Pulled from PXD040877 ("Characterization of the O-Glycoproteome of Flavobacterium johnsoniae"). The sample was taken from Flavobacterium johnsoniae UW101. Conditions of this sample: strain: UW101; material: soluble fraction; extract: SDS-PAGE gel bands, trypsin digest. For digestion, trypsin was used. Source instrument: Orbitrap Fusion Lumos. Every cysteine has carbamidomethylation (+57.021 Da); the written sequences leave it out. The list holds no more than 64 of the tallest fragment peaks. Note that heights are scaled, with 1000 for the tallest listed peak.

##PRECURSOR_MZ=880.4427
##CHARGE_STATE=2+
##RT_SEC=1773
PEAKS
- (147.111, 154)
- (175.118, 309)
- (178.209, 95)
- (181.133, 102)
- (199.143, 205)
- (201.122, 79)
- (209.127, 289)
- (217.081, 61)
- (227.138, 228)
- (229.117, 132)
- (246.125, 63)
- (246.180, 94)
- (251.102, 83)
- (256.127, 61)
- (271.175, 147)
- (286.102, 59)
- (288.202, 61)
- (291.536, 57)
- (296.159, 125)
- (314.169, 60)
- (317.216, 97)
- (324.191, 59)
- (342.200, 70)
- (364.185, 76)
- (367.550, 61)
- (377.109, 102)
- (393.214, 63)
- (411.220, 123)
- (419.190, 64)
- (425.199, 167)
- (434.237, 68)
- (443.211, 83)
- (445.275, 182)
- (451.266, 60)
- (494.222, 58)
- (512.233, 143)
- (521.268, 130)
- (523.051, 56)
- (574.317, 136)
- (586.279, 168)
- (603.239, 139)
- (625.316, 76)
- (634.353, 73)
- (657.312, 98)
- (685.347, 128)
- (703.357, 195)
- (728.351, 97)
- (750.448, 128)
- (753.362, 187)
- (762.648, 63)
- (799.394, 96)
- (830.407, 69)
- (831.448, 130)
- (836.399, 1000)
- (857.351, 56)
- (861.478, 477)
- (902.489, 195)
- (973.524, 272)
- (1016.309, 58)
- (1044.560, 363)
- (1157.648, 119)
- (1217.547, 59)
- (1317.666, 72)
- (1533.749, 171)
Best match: (ac)-LASECLAAAKEEGAAVK (prob. 0.90)
Modified residues: acetylation on the N-terminus
Theoretical neutral mass: 1758.8822 Da
Precursor mass error: -6.4 ppm
Intensity explained: 45%
Cleavages seen: 14 of 16
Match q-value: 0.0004
From protein: Small ribosomal subunit protein uS7 (rpsG, A5FMY4)
Position in protein: 122-138
Order not fixed by the main ion series: L1-A2, G13-A14
What each peak is: 147.111 = y1 | 199.143 = a2 | 209.127 = b2-H2O | 217.081 = internal SE | 227.138 = b2 | 246.180 = y2 | 271.175 = internal AAK | 296.159 = b3-H2O | 314.169 = b3 | 317.216 = y3 | 377.109 = internal SEC | 425.199 = b4-H2O | 443.211 = b4 | 445.275 = y5 | 574.317 = y6 | 603.239 = b5 | 685.347 = y7-H2O | 703.357 = y7 | 831.448 = y8 | 902.489 = y9 | 973.524 = y10 | 1044.560 = y11 | 1157.648 = y12 | 1317.666 = y13 | 1533.749 = y15